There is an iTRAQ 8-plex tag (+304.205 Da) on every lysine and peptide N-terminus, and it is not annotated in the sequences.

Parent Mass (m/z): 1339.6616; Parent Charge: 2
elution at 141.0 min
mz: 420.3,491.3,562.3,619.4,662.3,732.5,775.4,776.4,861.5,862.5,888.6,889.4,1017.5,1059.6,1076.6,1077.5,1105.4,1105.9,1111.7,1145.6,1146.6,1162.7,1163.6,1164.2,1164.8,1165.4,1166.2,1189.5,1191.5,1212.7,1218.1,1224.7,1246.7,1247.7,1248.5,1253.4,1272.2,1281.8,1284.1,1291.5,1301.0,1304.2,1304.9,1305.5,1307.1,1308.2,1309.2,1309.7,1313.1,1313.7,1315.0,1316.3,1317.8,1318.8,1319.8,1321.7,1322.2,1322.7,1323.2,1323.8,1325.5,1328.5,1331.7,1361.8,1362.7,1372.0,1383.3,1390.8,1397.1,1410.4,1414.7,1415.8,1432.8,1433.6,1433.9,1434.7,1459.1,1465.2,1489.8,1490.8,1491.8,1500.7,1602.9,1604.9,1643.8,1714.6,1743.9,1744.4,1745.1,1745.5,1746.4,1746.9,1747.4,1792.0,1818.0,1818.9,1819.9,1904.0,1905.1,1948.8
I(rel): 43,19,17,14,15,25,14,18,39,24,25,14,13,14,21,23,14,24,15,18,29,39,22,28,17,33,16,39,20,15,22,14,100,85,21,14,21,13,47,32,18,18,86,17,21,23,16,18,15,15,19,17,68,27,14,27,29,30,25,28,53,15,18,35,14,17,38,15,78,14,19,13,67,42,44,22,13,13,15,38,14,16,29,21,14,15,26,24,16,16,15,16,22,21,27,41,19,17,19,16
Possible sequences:
  DAAGLESQLQDTQELLQEETR (99%)
Formula: C104[13C]7H184N31[15N]O44
Calculated monoisotopic mass: 2677.3349 Da
Precursor error: -9.8 ppm
Intensity explained: 37%
Backbone bonds with an ion: 15 of 20
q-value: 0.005
Protein: Myosin-10 (Myh10, Q9JLT0)
Residues: 1309-1329
Organism: Rattus norvegicus
Order not shown by the fragments: S7-Q8, Q17-R21
Peak annotations: [(1246.7, "y10"), (1247.7, "y10 isotope"), (1317.8, "b10"), (1432.8, "b11"), (420.3, "b1"), (1433.6, "b11 isotope"), (1189.5, "b9"), (861.5, "b6"), (1361.8, "y11"), (1602.9, "y13"), (1318.8, "b10 isotope"), (1818.0, "y15"), (888.6, "y7"), (732.5, "b5"), (862.5, "b6 isotope"), (1076.6, "b8"), (491.3, "b2"), (1905.1, "b15 isotope"), (1414.7, "b11-H2O"), (1145.6, "y9"), (1904.0, "b15"), (562.3, "b3"), (1489.8, "y12"), (662.3, "y5"), (889.4, "y7 isotope"), (775.4, "y6"), (1059.6, "b8-NH3"), (1643.8, "b13-H2O"), (619.4, "b4"), (1362.7, "y11 isotope"), (1017.5, "y8"), (1415.8, "b11-H2O isotope")]

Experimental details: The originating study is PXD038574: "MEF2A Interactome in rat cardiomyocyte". This one is from Rattus norvegicus. Anti-Flag magnetic bead IP, acidic elution, trypsin digestion, iTRAQ 6-plex labelling, pooled, C18 desalting and high-pH reversed-phase fractionation; nano-LC C18 on Orbitrap Fusion with SPS-MS3 quantification. The enzyme used for digestion was trypsin. The fragmentation method was CID, and the measurements were made on Orbitrap Fusion. Expect fragment mass errors of up to 0.5 m/z.